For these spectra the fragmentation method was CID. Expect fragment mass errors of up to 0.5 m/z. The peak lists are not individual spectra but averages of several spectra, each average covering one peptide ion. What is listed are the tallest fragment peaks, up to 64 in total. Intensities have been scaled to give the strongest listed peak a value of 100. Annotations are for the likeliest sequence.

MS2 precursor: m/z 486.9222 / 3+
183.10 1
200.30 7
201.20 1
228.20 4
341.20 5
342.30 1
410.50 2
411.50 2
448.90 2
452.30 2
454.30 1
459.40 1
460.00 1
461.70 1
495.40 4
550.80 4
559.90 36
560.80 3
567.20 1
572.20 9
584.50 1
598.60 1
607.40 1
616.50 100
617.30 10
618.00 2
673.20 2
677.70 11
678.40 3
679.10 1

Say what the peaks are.
200.30: a2
228.20: b2
341.20: b3
452.30: b4-H2O
495.40: y9 2+
550.80: y10-H2O 2+
559.90: y10 2+
616.50: y11 2+
677.70: y5

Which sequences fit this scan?
NLIEGIAAAM[Oxidation]HFR, near certain, 99%

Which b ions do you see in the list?
b2 and b3.

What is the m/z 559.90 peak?
The ion y10 2+ accounts for m/z 559.90: the last 10 residues (EGIAAAMHFR), charge 2+.

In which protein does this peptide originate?
Mannitol-1-phosphate 5-dehydrogenase (mtlD, P09424), residues 323 to 335.

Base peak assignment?
The peak at m/z 616.50 comes from y11 2+, that is, the last 11 residues (IEGIAAAMHFR), charge 2+.